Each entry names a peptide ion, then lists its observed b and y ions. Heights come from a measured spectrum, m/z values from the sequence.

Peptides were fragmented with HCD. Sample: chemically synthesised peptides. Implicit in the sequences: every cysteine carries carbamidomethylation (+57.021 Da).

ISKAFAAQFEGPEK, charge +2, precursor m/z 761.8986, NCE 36
147.1128 29 y1
201.1234 17 b2
373.2082 38 y3
400.2554 35 b4
430.2296 100 y4
559.2722 34 y5
661.8406 6 y12++
706.3406 50 y6
834.3992 22 y7
905.4363 44 y8
976.4734 65 y9
1123.5419 57 y10
1194.5790 62 y11

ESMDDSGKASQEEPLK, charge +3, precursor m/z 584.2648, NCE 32
147.1128 20 y1
217.0819 9 b2
260.1969 6 y2
357.2496 46 y3
486.2922 10 y4
515.2824 8 y9++
543.7931 19 y10++
587.3091 56 y11++
615.3348 14 y5
644.8226 55 y12++
702.3361 100 y13++
743.3934 10 y6
767.8563 37 y14++
811.3723 17 y15++
830.4254 26 y7
901.4625 35 y8
1086.5790 2 y10
1173.6110 2 y11

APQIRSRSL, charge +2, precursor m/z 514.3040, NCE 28
132.1019 7 y1
169.0972 23 b2
219.1339 21 y2
297.1557 10 b3
366.2298 8 y6++
405.2407 100 b7++
430.2591 14 y7++
448.7567 59 b8++
462.2671 39 y4
478.7854 45 y8++
566.3409 15 b5

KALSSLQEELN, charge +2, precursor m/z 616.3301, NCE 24
133.0608 94 y1
200.1394 4 b2
246.1448 48 y2
313.2234 15 b3
364.7187 2 b7++
375.1874 6 y3
400.2554 10 b4
429.2400 9 b8++
487.2875 5 b5
493.7613 56 b9++
504.2300 9 y4
550.3033 23 b10++
600.3715 18 b6
632.2886 9 y5
728.4301 26 b7
745.3727 3 y6
832.4047 3 y7
857.4727 22 b8
919.4367 5 y8
986.5153 100 b9
1032.5208 1 y9
1099.5994 75 b10

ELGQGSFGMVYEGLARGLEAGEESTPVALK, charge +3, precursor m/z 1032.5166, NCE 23
147.1128 6 y1
243.1339 18 b2
260.1969 6 y2
300.1554 4 b3
331.2340 10 y3
428.2140 13 b4
485.2354 3 b5
527.3552 19 y5
572.2675 6 b6
615.8143 1 y12++
628.4028 3 y6
715.4349 7 y7
719.3359 6 b7
776.3574 2 b8
778.9175 12 y15++
814.4361 16 y16++
844.4775 7 y8
848.4116 2 b16++
870.9781 4 y17++
876.9223 3 b17++
899.4889 32 y18++
907.3978 4 b9
933.4644 10 b18++
964.0102 26 y19++
973.5201 4 y9
997.9857 3 b19++
1006.4662 6 b10
1030.5415 16 y10
1033.5043 61 b20++
1045.5419 77 y20++
1095.0760 51 y21++
1101.5786 15 y11
1126.5363 1 b22++
1160.5963 23 y22++
1169.5295 2 b11
1189.1071 100 y23++
1230.6212 9 y12
1262.6412 60 y24++
1298.5721 2 b12
1306.1572 34 y25++
1334.6680 82 y26++
1343.7053 1 y13
1398.6973 5 y27++
1400.7268 4 y14
1418.6765 3 b28++
1427.2080 25 y28++
1695.8159 1 b16

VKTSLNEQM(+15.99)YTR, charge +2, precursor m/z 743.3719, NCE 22
175.1190 9 y1
228.1707 67 b2
276.1666 6 y2
329.2183 20 b3
416.2504 3 b4
439.2299 9 y3
529.3344 17 b5
586.2654 8 y4
629.7902 16 y10++
643.3774 9 b6
693.8377 41 y11++
714.3239 22 y5
772.4199 13 b7
843.3665 17 y6
900.4785 2 b8
957.4095 49 y7
1070.4935 16 y8
1157.5255 33 y9
1210.5773 3 b10
1258.5732 100 y10
1311.6249 3 b11

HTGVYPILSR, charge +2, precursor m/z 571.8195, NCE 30
175.1190 9 y1
239.1139 62 b2
293.1896 1 y5++
296.1353 4 b3
328.1635 1 b6++
375.2350 2 y3
395.2037 12 b4
488.3191 1 y4
558.2671 8 b5
585.3719 32 y5
748.4352 29 y6
768.4039 3 b7
847.5036 9 y7
881.4880 1 b8
904.5251 100 y8
968.5200 1 b9
1005.5728 74 y9

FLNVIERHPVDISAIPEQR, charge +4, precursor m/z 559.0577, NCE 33
175.1190 8 y1
261.1598 5 b2
265.1401 41 y4++
303.1775 21 y2
375.2027 5 b3
432.2201 13 y3
440.9068 1 b11+++
474.2711 4 b4
505.2825 4 b8++
529.2729 100 y4
531.2912 6 b14+++
553.8089 3 b9++
564.3064 1 y10++
587.3198 3 y15+++
603.3431 8 b10++
642.3569 1 y5
660.8566 33 b11++
681.3622 1 y12++
713.3940 2 y6
716.3978 2 b6
717.3986 13 b12++
760.9146 17 b13++
796.4332 16 b14++
872.4988 3 b7
1009.5578 10 b8
1205.6790 1 b10